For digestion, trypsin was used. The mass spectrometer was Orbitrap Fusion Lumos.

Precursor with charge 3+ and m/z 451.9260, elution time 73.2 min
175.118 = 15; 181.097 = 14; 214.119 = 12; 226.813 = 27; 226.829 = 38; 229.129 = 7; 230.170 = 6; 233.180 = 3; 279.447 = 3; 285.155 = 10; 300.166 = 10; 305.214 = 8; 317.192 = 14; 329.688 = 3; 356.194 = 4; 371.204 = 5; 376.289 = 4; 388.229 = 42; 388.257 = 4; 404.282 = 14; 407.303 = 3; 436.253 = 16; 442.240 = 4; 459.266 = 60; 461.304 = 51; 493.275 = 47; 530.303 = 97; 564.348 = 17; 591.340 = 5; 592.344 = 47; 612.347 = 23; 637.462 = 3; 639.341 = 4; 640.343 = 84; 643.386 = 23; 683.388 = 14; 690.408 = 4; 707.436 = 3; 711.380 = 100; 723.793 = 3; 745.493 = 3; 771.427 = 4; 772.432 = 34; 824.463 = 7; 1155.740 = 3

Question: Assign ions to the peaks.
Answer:
175.118: y1 +R
317.192: y3 +AA
388.229: y4 +A
459.266: y5 +A
530.303: y6 +A
643.386: y7 +I
436.253: b1 +(tmtpro)-M
493.275: b2 +G
640.343: b3 +F
711.380: b4 +A
824.463: b5 +I
229.129: y2-NH3
300.166: y3-NH3
371.204: y4-NH3
442.240: y5-NH3
612.347: a3
683.388: a4
214.119: internal-AAA
285.155: internal-AAAA
305.214: cleaved tag

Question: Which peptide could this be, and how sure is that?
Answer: (tmtpro)-MGFAIAAAAAR
How sure: almost certain, 99%
Lower-ranked matches: none found

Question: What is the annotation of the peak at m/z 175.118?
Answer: The ion y1 gives the peak at m/z 175.118; it corresponds to the last residue (R), charge 1+.

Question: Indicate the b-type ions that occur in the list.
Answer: b1, b2, b3, b4 and b5.

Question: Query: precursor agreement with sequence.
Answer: Calc. m/z 451.9259, error +0.2 ppm.